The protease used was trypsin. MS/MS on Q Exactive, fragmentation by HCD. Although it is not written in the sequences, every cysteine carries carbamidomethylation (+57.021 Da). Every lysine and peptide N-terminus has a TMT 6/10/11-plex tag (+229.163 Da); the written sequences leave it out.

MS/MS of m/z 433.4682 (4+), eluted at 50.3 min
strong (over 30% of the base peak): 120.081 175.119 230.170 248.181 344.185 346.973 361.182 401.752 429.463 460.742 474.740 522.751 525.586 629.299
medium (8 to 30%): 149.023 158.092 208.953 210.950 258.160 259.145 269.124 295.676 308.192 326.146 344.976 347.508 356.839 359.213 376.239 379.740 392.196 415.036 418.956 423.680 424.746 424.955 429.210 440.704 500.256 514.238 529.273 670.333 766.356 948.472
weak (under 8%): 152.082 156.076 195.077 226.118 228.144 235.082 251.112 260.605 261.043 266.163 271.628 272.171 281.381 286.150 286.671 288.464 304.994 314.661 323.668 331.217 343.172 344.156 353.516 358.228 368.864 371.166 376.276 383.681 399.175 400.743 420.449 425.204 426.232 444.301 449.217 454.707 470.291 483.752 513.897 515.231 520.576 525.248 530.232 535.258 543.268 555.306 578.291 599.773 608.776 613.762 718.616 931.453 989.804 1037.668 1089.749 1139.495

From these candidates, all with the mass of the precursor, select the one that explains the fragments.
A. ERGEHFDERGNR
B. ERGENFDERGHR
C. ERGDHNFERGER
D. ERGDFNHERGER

Option: D; peptide: ERGDFNHERGER. Matched ions (b and y): 5 for A, 5 for B, 11 for C and 15 for D.

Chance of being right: 99%
Labelled peaks:
175.119 → y1
361.182 → y3
259.145 → y4(2+)
323.668 → y5(2+)
392.196 → y6(2+)
449.217 → y7(2+)
522.751 → y8(2+)
608.776 → y10(2+)
359.213 → b1
258.160 → b2(2+)
286.671 → b3(2+)
344.185 → b4(2+)
948.472 → b6
474.740 → b6(2+)
543.268 → b7(2+)
158.092 → y1-NH3
286.150 → y2-H2O
343.172 → y3-H2O
344.156 → y3-NH3
500.256 → y4-NH3
629.299 → y5-NH3
314.661 → y5-H2O(2+)
766.356 → y6-NH3
383.681 → y6-NH3(2+)
440.704 → y7-NH3(2+)
514.238 → y8-NH3(2+)
599.773 → y10-H2O(2+)
555.306 → b3-NH3
670.333 → b4-NH3
931.453 → b6-NH3
331.217 → a1
429.210 → parent-NH3(4+)
399.175 → int(FNH)
120.081 → imm F
230.170 → whole tag
429.463 → parent-NH3(4+) isotope